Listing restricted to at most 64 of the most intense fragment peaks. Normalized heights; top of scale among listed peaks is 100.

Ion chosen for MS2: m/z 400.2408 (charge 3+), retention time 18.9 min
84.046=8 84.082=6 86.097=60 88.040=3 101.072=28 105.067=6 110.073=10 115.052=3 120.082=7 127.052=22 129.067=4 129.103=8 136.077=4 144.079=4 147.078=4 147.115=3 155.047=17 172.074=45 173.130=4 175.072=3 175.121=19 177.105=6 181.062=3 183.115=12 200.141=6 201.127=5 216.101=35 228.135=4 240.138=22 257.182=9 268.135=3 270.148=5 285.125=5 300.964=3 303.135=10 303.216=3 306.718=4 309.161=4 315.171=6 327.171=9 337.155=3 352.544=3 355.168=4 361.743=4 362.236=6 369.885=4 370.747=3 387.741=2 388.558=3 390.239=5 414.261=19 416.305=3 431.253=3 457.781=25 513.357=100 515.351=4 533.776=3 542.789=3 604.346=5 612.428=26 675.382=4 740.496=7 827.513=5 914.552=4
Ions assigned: 84.046 immonium Q-NH3, 84.082 immonium K-NH3, 86.097 immonium L/I, 101.072 immonium Q, 144.079 a2, 147.078 int SS-CO, 155.047 b2-NH3, 172.074 b2, 173.130 int LS-CO, 175.072 int SS, 175.121 y1, 183.115 int LS-H2O, 200.141 y3-NH3(2+), 201.127 int LS, 216.101 int SQ, 228.135 int NL, 257.182 y4(2+), 268.135 b3-NH3, 285.125 int SSQ-H2O, 303.135 int SSQ, 303.216 y2, 306.718 y5(2+), 315.171 int NLS, 355.168 b4-NH3, 362.236 y6-NH3(2+), 370.747 y6(2+), 414.261 y7(2+), 416.305 y3, 457.781 y8(2+), 513.357 y4, 612.428 y5, 827.513 y7, 914.552 y8
Sequence: GNLSSQVPLKR (99%)
PTMs: none
From protein: DNA-dependent protein kinase catalytic subunit (PRKDC, P78527)
Location: 3149-3159
Specificity: one end was not made by the enzyme

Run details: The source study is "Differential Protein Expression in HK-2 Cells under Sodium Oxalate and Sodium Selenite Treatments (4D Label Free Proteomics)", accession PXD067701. Sample species: Homo sapiens. Experimental condition: strain: HK-2; material: cells; treatment: sodium oxalate. Enzyme used for proteolysis: trypsin. These are HCD spectra acquired on Q Exactive.